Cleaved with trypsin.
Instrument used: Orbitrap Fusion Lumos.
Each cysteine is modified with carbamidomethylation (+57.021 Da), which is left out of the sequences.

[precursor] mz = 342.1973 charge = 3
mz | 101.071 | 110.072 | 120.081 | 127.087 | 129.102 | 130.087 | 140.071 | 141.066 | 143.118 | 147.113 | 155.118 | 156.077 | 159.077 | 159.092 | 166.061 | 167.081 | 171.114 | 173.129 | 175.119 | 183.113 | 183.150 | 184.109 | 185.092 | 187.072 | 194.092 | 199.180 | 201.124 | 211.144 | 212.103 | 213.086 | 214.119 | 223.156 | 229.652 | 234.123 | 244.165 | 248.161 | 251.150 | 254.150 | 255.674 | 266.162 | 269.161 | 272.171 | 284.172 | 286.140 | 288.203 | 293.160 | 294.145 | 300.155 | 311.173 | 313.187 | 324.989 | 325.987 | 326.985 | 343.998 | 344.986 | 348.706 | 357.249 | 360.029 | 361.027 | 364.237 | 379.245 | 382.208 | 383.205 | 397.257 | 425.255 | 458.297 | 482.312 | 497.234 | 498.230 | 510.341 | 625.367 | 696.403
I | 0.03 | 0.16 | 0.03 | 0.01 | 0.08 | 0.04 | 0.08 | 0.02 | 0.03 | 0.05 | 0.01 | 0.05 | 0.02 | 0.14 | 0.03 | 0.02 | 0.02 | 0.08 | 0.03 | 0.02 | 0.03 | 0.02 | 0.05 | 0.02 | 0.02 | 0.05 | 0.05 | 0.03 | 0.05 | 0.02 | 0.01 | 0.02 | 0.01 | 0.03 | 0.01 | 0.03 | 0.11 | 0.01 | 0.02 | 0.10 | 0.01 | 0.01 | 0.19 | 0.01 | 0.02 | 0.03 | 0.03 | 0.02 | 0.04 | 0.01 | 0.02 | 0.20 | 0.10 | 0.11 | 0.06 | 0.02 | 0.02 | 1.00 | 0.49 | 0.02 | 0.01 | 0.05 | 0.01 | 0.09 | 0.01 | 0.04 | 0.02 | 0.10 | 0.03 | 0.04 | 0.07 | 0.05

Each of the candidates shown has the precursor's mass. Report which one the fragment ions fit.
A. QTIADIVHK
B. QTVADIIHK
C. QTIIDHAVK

Candidate B: QTVADIIHK. Ion types: b and y; matched: 2 for A, 9 for B and 1 for C.

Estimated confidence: 99%
Peak assignments: {"a1": 101.07, "Imm-H": 110.07, "y1-H2O": 129.10, "y1-NH3": 130.09, "y1": 147.11, "b2-H2O": 212.10, "b2-NH3": 213.09, "y4 2+": 255.67, "y2-H2O": 266.16, "y2": 284.17, "int. VAD": 286.14, "int. ADI": 300.16, "b3-H2O": 311.17, "y5 2+": 313.19, "y6 2+": 348.71, "int. IIH": 364.24, "y3-H2O": 379.25, "b4-H2O": 382.21, "y3": 397.26, "b5-H2O": 497.23, "y4": 510.34, "y5": 625.37, "y6": 696.40}